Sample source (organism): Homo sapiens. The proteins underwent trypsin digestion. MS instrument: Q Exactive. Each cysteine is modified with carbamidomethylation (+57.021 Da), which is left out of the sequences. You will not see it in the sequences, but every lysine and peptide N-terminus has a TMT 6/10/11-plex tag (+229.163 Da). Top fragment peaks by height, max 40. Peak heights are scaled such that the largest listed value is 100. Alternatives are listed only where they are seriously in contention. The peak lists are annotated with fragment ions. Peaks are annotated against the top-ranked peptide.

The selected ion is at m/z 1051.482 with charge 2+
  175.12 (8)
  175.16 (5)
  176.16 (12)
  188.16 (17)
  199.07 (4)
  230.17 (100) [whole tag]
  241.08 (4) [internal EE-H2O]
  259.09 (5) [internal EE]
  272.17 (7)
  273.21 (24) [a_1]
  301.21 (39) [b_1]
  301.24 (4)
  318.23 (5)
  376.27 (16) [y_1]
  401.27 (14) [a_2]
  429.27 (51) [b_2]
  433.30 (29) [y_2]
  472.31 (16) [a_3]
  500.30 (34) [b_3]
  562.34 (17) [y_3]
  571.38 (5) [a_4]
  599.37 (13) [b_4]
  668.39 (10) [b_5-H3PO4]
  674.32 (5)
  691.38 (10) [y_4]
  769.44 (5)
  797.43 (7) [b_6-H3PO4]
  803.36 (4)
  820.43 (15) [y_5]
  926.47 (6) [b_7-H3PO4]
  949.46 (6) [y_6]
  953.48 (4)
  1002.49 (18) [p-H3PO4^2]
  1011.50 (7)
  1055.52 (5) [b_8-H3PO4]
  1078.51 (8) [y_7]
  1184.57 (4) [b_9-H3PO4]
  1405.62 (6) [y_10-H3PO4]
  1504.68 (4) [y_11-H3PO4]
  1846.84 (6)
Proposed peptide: AQAVS(+79.97)EEEEEEEGK
ID confidence: confident, 99%
Modifications: phosphorylation on S5; Elemental formula: C78[13C]8H139N18[15N]2O38P; Intensity explained: 83%; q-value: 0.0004; Protein match: ATP-dependent RNA helicase DDX24 (DDX24, Q9GZR7); Location: 78-91; Protein's organism: Homo sapiens